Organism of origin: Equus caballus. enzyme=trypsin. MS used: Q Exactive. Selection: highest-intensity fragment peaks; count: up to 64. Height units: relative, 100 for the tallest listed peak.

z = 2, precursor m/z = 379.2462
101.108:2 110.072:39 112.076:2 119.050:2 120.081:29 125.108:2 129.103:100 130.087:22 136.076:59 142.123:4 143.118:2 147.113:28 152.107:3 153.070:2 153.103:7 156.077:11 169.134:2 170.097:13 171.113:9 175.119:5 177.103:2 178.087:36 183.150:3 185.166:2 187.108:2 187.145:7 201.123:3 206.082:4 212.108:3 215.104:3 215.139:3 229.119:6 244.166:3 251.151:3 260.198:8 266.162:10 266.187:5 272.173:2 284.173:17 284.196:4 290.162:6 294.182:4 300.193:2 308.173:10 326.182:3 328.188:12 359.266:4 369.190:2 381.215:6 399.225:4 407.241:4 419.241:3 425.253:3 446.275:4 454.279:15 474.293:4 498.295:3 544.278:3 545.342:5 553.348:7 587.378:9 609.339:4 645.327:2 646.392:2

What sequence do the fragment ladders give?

Precursor m/z = 379.2462, charge = 2+, neutral mass = 756.478 Da.

Take water plus a proton (19.018) as the start and read the y series from the C-terminus:
y1 147.113: +128.095 = K
y2 260.198: +113.085 = L/I
y3 359.266: +99.068 = V
y4 474.293: +115.027 = D
y5 587.378: +113.085 = L/I
Last y ion to whole peptide (MH+): 170.11 = a mass that would fit A + V, or G + L/I

b ions read from the N-terminal end; the starting point is a proton (1.007):
b2 171.113: +170.106 = a mass that would fit A + V, or G + L/I
b3 284.196: +113.083 = L/I
b4 399.225: +115.029 = D
b5 498.295: +99.070 = V
MH+ - H2O - last b ion: 241.18 = a mass that would fit K + L/I

Result: {170.106}LDVLK, incomplete where a mass is shown. Any L could be I.

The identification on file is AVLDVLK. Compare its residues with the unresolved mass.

170.106 = AV (calculated 170.106)
The whole peptide comes to 756.475 Da, against 756.478 measured.

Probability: 0.98
Assignments: 101.108: imm K, 129.103: y(1)-H2O, 130.087: y(1)-NH3, 143.118: a(2), 147.113: y(1), 153.103: b(2)-H2O, 171.113: b(2), 260.198: y(2), 266.187: b(3)-H2O, 284.196: b(3), 359.266: y(3), 381.215: b(4)-H2O, 399.225: b(4), 474.293: y(4), 498.295: b(5), 587.378: y(5)